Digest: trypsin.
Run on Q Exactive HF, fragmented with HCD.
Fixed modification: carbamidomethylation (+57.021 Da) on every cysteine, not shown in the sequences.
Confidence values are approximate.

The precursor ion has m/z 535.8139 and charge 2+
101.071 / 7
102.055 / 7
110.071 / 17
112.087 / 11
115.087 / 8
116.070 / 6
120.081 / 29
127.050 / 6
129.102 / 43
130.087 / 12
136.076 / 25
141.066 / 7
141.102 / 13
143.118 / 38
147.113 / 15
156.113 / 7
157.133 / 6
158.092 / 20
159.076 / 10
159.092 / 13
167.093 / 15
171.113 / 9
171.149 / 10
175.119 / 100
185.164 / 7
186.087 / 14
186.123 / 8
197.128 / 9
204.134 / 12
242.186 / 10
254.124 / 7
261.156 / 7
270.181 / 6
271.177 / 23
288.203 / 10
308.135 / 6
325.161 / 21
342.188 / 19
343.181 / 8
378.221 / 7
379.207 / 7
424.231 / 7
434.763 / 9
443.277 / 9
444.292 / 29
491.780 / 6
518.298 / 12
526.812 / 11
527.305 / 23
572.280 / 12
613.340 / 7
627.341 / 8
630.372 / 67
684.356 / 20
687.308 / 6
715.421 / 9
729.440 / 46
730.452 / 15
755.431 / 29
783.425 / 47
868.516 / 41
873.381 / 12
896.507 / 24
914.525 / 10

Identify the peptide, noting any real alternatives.
ANRVWGVLR
How sure: high, 99%
Also possible: nothing close

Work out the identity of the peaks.
immonium R-NH3 112.09, a_2+ 158.09, immonium W 159.09, y_1+ 175.12, b_2+ 186.09, internal GVL 270.18, y_2-NH3+ 271.18, y_2+ 288.20, b_3-NH3+ 325.16, b_3+ 342.19, b_4-NH3+ 424.23, y_7-NH3++ 434.76, y_7++ 443.28, y_4+ 444.29, y_8-NH3++ 491.78, precursor-H2O++ 526.81, precursor-NH3++ 527.31, y_5-NH3+ 613.34, b_5+ 627.34, y_5+ 630.37, b_6+ 684.36, y_6+ 729.44, a_7+ 755.43, b_7+ 783.43, y_7-NH3+ 868.52, b_8+ 896.51